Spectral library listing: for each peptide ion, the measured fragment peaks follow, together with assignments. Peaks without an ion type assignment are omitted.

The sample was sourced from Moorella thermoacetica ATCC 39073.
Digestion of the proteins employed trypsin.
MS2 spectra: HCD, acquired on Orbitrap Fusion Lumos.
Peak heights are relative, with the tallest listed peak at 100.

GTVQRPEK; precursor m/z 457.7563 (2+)
768.407 ... 21 b7
756.434 ... 65 y6
740.409 ... 9 a7
738.428 ... 7 y6-18
657.368 ... 100 y5
640.340 ... 10 y5-17
639.359 ... 17 b6
542.308 ... 9 b5
529.315 ... 32 y4
448.754 ... 18 prec-18^2+
429.248 ... 15 y7^2+
378.720 ... 42 y6^2+
373.210 ... 23 y3
240.134 ... 20 b3-18
159.076 ... 18 b2
147.113 ... 25 y1
131.081 ... 22 a2
130.086 ... 13 y1-17
129.103 ... 32 y1-18
Match probability: 99%

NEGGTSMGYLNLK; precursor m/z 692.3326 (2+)
1140.574 ... 100 y11
1123.540 ... 5 y11-17
1122.557 ... 11 y11-18
1083.551 ... 21 y10
1026.528 ... 18 y9
925.487 ... 58 y8
838.449 ... 38 y7
707.411 ... 60 y6
683.320 ... 5 prec-18^2+
650.390 ... 11 y5
487.323 ... 27 y4
470.298 ... 7 y4-17
448.218 ... 5 int(GYLN)
374.239 ... 28 y3
357.214 ... 8 y3-17
334.177 ... 5 int(GYL)
301.115 ... 11 b3
284.089 ... 6 b3-17
260.197 ... 13 y2
244.092 ... 55 b2
228.135 ... 7 int(LN)
227.066 ... 5 b2-17
226.082 ... 32 b2-18
216.098 ... 58 a2
147.113 ... 15 y1
136.076 ... 23 Imm-Y
129.102 ... 10 y1-18
Match probability: 99%